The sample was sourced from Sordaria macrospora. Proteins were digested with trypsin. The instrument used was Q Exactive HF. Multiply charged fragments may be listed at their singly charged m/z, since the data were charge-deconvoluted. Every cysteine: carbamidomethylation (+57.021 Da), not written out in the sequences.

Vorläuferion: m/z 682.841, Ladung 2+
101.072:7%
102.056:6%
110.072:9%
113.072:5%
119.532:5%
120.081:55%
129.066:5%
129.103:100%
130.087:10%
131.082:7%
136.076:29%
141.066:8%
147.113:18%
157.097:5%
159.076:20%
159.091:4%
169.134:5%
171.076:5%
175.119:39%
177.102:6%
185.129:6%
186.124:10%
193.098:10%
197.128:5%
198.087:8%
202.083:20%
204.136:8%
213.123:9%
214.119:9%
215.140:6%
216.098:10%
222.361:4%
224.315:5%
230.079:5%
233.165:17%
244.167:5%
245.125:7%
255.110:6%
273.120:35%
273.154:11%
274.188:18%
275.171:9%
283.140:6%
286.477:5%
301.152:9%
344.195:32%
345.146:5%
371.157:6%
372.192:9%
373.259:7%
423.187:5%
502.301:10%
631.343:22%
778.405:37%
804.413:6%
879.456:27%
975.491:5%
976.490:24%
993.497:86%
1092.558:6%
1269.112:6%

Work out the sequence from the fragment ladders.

The precursor, m/z 682.841 with charge state 2+, has neutral mass 1363.667 Da.

Starting from water plus a proton (19.018), the y series reads from the C-terminus:
y1 175.119: +156.101 = R
y2 274.188: +99.069 = V
y3 373.259: +99.071 = V
y4 502.301: +129.042 = E
y5 631.343: +129.042 = E
y6 778.405: +147.062 = F
y7 879.456: +101.051 = T
y8 993.497: +114.041 = N
y9 1092.558: +99.061 = V
Delta (MH+ - last y): 272.12 = residues left unassigned

b ladder, starting at 1.007 for a proton, read from the N-terminus:
b2 159.076: +158.069 = perhaps A + S, or G + T (order unknown)
b3 216.098: +57.022 = G
b4 273.120: +57.022 = G
b5 372.192: +99.072 = V

Together the steps give [158.069]GGVNTFEEVVR, with each open stretch written as its mass.

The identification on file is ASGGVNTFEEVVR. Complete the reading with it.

AS accounts for the 158.069 gap (calc. 158.069).
Peptide mass: 1363.673 Da (calculated).

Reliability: 0.99
Peak labels: 129.10 -> internal GV-CO, 993.50 -> y8+, 120.08 -> F immonium, 175.12 -> y1+, 778.41 -> y6+, 273.12 -> b4+, 344.20 -> a5+, 879.46 -> y7+, 976.49 -> y8-NH3+, 631.34 -> y5+, 159.08 -> b2+, 202.08 -> internal SGG, 274.19 -> y2+, 216.10 -> b3+, 186.12 -> internal VN-CO, 502.30 -> y4+, 301.15 -> internal SGGV, 214.12 -> internal VN, 372.19 -> b5+, 198.09 -> b3-H2O+, 141.07 -> b2-H2O+, 373.26 -> y3+, 131.08 -> a2+, 245.13 -> a4+, 255.11 -> b4-H2O+, 102.06 -> E immonium, 1092.56 -> y9+, 975.49 -> y8-H2O+, 157.10 -> internal GV